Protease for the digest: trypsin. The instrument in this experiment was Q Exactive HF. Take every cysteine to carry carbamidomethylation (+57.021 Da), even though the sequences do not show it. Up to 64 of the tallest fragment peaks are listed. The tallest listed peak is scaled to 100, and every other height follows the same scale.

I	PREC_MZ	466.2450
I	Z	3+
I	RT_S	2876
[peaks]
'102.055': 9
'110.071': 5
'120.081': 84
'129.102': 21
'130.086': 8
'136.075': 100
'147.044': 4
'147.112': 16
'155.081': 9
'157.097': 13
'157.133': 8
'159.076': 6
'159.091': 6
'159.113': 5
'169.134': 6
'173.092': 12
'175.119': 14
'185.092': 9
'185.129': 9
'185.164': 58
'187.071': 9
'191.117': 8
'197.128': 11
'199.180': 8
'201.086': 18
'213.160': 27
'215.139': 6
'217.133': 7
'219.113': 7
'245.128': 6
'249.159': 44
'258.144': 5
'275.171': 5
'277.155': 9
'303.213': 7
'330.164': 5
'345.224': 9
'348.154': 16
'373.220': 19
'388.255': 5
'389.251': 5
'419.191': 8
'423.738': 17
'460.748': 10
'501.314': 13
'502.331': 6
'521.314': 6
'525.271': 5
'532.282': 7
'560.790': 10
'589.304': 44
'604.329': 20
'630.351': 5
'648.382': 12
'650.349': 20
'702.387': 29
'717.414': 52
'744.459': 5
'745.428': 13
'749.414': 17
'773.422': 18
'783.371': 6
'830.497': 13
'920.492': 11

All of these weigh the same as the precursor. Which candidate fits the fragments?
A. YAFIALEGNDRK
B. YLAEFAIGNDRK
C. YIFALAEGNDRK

B, peptide YLAEFAIGNDRK.

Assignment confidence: 99%
Labelled peaks: 102.06 is E immonium, 120.08 is F immonium, 129.10 is y1-H2O, 130.09 is y1-NH3, 136.08 is Y immonium, 147.11 is y1, 157.13 is LA-CO internal, 173.09 is AE-CO internal, 185.13 is LA internal, 191.12 is FA-CO internal, 201.09 is AE internal, 219.11 is FA internal, 249.16 is a2, 277.16 is b2, 303.21 is y2, 348.15 is AEF internal, 419.19 is AEFA internal, 460.75 is y8^2, 525.27 is y9^2, 532.28 is y4, 560.79 is y10^2, 589.30 is y5, 702.39 is y6, 773.42 is y7, 920.49 is y8
Another precursor seems to contribute: VLLTDLQK/2 at m/z 465.29, with 213.16 is b2, 275.17 is y2, 388.26 is y3, 604.33 is y5, 717.41 is y6, 830.50 is y7